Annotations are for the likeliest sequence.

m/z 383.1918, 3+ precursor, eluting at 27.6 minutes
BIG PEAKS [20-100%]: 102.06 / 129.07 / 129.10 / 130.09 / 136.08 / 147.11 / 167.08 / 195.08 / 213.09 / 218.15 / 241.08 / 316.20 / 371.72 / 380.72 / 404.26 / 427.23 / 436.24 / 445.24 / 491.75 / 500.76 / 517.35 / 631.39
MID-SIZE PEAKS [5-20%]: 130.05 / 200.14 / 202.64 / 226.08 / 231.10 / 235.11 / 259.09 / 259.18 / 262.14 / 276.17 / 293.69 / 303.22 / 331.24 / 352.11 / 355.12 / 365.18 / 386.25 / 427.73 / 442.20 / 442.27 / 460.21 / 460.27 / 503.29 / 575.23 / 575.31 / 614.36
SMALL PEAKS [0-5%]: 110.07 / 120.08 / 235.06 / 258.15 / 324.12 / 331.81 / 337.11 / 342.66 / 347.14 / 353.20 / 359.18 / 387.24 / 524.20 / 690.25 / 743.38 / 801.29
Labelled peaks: a1 = 102.06, y1-H2O = 129.10, y1-NH3 = 130.09, y1 = 147.11, y3²⁺ = 202.64, a2 = 231.10, b2-H2O = 241.08, b2 = 259.09, y4²⁺ = 259.18, y2 = 303.22, y5²⁺ = 316.20, y6-H2O²⁺ = 371.72, y6²⁺ = 380.72, y3-H2O = 386.25, y3-NH3 = 387.24, y3 = 404.26, y7-H2O²⁺ = 436.24, y7²⁺ = 445.24, y8-H2O²⁺ = 500.76, y4 = 517.35, y5-NH3 = 614.36, y5 = 631.39
Peptide call: EEEENLTRK
Assignment confidence: firm, 99%
Alternatives: none
Mass error: +1.6 ppm | Explained intensity: 58% | Bond coverage: 7 of 8 | Protein: Cx9C motif-containing protein 4 (CMC4, P56277) | Location: 56-64 | Organism: Homo sapiens | Measured neutral mass: 1146.554 Da | Order not shown by the fragments: none

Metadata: Source species: Homo sapiens. Sample conditions: material: colorectal tissue, microdissected cells (FFPE); clinical group: adenoma. Enzyme used for proteolysis: trypsin. Fragmentation was carried out by HCD.